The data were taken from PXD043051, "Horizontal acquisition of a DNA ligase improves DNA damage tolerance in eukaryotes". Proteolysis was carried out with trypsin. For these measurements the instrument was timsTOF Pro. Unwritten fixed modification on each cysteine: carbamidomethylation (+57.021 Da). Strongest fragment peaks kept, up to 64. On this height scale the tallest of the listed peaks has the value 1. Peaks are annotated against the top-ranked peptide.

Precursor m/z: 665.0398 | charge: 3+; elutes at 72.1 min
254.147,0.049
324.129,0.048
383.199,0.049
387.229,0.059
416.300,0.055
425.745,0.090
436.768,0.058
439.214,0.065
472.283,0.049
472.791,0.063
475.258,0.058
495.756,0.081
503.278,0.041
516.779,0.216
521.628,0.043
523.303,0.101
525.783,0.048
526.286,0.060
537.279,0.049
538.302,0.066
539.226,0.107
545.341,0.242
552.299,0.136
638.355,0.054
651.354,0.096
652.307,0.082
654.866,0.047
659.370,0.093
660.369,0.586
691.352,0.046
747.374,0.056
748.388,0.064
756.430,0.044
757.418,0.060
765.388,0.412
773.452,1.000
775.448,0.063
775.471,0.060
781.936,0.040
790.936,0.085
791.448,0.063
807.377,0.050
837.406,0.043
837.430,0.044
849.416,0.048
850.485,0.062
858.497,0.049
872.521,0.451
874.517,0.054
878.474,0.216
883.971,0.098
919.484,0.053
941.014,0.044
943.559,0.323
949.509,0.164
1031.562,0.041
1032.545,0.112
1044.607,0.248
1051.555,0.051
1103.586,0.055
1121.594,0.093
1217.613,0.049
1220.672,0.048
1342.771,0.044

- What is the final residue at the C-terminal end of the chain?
  Residue: arginine (R).

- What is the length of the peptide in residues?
  Number of residues: 18.

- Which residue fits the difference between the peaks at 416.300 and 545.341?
  The interval measures 129.041 and matches glutamate (E), residue mass 129.043.

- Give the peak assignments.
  {"416.30": "y3", "545.34": "y4", "660.37": "y5", "773.45": "y6", "387.23": "y6(2+)", "872.52": "y7", "436.77": "y7(2+)", "943.56": "y8", "472.28": "y8(2+)", "1044.61": "y9", "1342.77": "y12", "790.94": "y14(2+)", "883.97": "y16(2+)", "651.35": "b6", "765.39": "b7", "383.20": "b7(2+)", "878.47": "b8", "949.51": "b9", "475.26": "b9(2+)", "525.78": "b10(2+)", "1121.59": "b11", "1220.67": "b12", "756.43": "y6-NH3", "781.94": "y14-H2O(2+)", "747.37": "b7-H2O", "1032.55": "b10-H2O", "516.78": "b10-H2O(2+)", "1103.59": "b11-H2O", "552.30": "b11-H2O(2+)", "850.49": "a8", "659.37": "precursor-NH3(3+)", "324.13": "internal DAH", "526.29": "b10(2+) M+1"}

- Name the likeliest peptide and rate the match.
  LLDAHTNIATAVLDEIKR (confidence 99%)

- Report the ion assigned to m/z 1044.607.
  m/z 1044.607 is identified as y9, representing the last 9 residues (TAVLDEIKR), charge 1+.

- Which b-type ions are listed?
  b6, b7, b8, b9, b10, b11 and b12.

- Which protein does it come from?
  EF-hand domain-containing protein (XAT740_LOCUS15581, A0A814K797, Adineta ricciae), residues 305 to 322 (shared; other genes: 2).